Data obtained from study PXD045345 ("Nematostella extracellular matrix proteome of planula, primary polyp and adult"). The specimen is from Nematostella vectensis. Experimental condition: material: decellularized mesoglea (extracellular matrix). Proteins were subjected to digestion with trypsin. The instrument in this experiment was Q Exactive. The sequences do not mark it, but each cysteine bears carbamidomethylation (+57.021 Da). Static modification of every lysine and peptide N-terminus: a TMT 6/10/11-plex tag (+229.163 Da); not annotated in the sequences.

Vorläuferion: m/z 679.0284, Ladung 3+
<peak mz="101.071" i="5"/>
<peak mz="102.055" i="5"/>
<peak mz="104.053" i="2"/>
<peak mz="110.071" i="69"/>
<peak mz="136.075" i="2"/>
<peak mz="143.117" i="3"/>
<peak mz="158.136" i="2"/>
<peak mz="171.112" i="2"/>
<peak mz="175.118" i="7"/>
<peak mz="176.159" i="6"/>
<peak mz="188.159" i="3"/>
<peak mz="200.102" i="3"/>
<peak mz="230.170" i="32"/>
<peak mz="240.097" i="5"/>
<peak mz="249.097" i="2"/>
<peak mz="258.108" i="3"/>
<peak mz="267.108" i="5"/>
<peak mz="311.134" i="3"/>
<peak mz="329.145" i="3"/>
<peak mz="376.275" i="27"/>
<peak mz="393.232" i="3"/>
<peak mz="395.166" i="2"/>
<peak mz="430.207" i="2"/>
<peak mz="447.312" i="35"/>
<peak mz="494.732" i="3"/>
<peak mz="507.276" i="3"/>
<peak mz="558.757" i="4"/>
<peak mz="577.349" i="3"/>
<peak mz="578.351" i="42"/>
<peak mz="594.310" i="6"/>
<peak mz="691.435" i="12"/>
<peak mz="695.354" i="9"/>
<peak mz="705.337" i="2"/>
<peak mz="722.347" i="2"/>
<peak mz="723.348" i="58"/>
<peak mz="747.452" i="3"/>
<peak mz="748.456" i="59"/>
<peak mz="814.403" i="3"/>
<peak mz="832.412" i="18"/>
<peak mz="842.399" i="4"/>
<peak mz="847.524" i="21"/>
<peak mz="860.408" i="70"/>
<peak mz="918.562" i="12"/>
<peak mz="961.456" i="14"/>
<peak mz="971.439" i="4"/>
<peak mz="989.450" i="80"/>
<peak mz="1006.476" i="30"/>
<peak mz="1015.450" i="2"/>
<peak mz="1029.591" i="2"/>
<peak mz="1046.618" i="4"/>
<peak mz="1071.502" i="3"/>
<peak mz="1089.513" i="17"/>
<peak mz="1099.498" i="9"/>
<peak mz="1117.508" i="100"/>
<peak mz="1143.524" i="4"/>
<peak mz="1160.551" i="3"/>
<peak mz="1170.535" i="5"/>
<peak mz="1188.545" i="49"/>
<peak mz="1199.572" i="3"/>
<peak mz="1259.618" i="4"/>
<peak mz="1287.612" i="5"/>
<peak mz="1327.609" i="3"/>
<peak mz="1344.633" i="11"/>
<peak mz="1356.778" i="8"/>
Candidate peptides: {"YNSEHEQAVGIMAK": "99%"}
Mods: only the fixed ones; Precursor mass error: +1.2 ppm; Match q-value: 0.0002; Protein: AAA+ ATPase domain-containing protein (NEMVEDRAFT_v1g175144, A7SWW2); Neutral mass: 2034.063 Da; Order not fixed by the main ion series: none
Ions assigned:
376.275,y1
447.312,y2
578.351,y3
691.435,y4
748.456,y5
847.524,y6
918.562,y7
1046.618,y8
393.232,b1
507.276,b2
594.310,b3
723.348,b4
860.408,b5
989.450,b6
1117.508,b7
1188.545,b8
1287.612,b9
1344.633,b10
1029.591,y8-NH3
705.337,b4-H2O
842.399,b5-H2O
971.439,b6-H2O
1099.498,b7-H2O
1170.535,b8-H2O
1327.609,b10-NH3
695.354,a4
832.412,a5
961.456,a6
1089.513,a7
1160.551,a8
1259.618,a9
143.117,internal AV-CO
171.112,internal AV
200.102,internal QA
240.097,internal EQ-H2O
249.097,internal EH-H2O
258.108,internal EQ
267.108,internal EH
311.134,internal EQA-H2O
329.145,internal EQA
395.166,internal HEQ
101.071,Imm-Q
102.055,Imm-E
104.053,Imm-M
110.071,Imm-H
136.075,Imm-Y
230.170,intact tag